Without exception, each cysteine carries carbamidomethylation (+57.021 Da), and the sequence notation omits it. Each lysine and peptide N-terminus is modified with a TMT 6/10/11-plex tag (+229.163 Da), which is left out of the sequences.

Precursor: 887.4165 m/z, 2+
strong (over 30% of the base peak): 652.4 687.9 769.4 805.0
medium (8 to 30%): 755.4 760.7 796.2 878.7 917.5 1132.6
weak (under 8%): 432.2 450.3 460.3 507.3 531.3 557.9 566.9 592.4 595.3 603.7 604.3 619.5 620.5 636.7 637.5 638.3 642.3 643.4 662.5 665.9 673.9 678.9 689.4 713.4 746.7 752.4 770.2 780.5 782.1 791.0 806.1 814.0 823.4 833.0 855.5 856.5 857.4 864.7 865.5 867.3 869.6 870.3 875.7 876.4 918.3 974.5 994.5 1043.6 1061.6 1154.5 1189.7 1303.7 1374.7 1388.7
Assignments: 642.3 = y6, 857.4 = y9 +GSA, 994.5 = y10 +H, 1154.5 = y11 +C, 620.5 = b4, 780.5 = b5 +C, 917.5 = b6 +H, 974.5 = b7 +G, 1061.6 = b8 +S, 531.3 = b8²⁺, 1132.6 = b9 +A, 566.9 = b9²⁺, 1189.7 = b10 +G, 595.3 = b10²⁺, 1303.7 = b11 +N, 652.4 = b11²⁺, 1374.7 = b12 +A, 687.9 = b12²⁺, 769.4 = b13²⁺ +Y, 805.0 = b14²⁺ +A, 752.4 = a5, 878.7 = precursor-H2O²⁺, 918.3 = b6 iso1
Possible sequences: {"GYGLCHGSAGNAYAF": "99%"}
PTMs: only the fixed ones
Theoretical neutral mass: 1772.8143 Da
Error: +2.3 ppm
Share of listed intensity explained: 73%
Bond coverage: 11 of 14
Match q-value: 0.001
From protein: Glutathione S-transferase LANCL1 (LANCL1, O43813)
Residues: 318-332

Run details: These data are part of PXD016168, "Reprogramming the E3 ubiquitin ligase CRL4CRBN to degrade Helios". Derived from Homo sapiens. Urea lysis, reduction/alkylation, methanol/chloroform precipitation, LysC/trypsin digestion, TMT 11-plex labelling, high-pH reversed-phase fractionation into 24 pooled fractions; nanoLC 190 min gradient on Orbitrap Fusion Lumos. The digest was prepared with trypsin. These are CID spectra acquired on Orbitrap Fusion Lumos. MS2 resolution: low (0.5 m/z tolerance).